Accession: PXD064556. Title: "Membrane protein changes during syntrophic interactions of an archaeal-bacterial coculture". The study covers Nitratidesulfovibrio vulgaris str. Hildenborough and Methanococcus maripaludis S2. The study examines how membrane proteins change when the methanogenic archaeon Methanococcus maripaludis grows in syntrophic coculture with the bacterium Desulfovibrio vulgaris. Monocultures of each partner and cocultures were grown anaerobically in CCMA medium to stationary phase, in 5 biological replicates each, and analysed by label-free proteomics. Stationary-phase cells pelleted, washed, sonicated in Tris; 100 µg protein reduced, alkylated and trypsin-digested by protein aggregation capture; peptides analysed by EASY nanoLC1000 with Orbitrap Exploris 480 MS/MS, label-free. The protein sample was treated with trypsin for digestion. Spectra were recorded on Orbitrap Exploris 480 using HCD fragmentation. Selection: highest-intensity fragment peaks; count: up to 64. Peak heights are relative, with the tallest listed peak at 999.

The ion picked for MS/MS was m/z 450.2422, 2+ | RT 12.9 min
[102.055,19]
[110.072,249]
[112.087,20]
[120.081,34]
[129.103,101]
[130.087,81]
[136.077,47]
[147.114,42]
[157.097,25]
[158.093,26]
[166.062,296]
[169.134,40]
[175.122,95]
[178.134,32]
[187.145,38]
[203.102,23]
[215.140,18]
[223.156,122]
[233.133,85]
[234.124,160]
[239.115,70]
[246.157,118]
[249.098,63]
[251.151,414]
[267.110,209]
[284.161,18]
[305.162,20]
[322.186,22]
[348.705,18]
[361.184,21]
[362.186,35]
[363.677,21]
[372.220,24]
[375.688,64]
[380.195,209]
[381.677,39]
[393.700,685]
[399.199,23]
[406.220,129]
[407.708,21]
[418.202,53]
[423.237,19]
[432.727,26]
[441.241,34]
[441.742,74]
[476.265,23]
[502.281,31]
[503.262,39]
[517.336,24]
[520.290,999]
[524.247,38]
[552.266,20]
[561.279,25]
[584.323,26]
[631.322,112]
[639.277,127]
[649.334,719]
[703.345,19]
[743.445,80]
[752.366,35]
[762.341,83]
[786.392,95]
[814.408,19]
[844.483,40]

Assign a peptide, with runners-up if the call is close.
IHEPTFR
ID confidence: 98%
Competing matches: none close

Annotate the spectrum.
175.12 is y1, 322.19 is y2, 423.24 is y3, 520.29 is y4, 649.33 is y5, 786.39 is y6, 393.70 is y6(2+), 251.15 is b2, 380.20 is b3, 158.09 is y1-NH3, 305.16 is y2-NH3, 502.28 is y4-H2O, 503.26 is y4-NH3, 631.32 is y5-H2O, 362.19 is b3-H2O, 223.16 is a2, 441.24 is p-H2O(2+), 239.12 is HE-CO internal, 249.10 is HE-H2O internal, 267.11 is HE internal, 102.06 is imm. E, 110.07 is imm. H, 112.09 is imm. R-NH3, 120.08 is imm. F

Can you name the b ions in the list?
b2 and b3.

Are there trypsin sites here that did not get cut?
No site was missed.